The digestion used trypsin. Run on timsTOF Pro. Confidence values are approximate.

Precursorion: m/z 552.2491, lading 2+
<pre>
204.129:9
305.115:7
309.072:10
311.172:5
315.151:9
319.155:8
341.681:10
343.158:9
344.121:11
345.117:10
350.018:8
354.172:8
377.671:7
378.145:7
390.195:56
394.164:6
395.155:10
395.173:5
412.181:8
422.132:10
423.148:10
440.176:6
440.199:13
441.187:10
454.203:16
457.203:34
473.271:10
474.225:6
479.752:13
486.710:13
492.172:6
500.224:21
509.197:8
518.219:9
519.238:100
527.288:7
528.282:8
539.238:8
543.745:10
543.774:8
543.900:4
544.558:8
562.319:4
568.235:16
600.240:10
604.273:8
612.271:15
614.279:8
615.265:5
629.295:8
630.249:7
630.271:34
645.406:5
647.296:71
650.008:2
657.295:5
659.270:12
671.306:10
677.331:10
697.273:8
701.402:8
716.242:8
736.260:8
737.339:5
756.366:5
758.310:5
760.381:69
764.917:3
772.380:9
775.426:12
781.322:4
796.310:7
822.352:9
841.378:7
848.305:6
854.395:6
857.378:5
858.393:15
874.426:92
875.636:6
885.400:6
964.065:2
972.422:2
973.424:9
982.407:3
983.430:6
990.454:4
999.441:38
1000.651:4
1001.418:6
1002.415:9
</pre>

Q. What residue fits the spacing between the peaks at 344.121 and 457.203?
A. Spacing 113.082 -> leucine or isoleucine (L/I), residue mass 113.084.

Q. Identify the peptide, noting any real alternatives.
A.
1. NDNLQEADGK (0.99)

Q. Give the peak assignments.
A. 319.155 is y3, 390.195 is y4, 519.238 is y5, 647.296 is y6, 760.381 is y7, 874.426 is y8, 344.121 is b3, 457.203 is b4, 629.295 is y6-H2O, 630.271 is y6-NH3, 315.151 is y6-H2O^2+, 972.422 is y9-NH3, 486.710 is y9-NH3^2+, 440.176 is b4-NH3, 568.235 is b5-NH3, 697.273 is b6-NH3, 543.745 is p-NH3^2+, 343.158 is internal DNL

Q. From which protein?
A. Chromosome segregation protein (BKM63_13900, A0A1J7CPM5), residues 6 to 15 (not unique: other genes encoding it, 1).

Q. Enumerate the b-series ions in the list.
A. b3 and b4.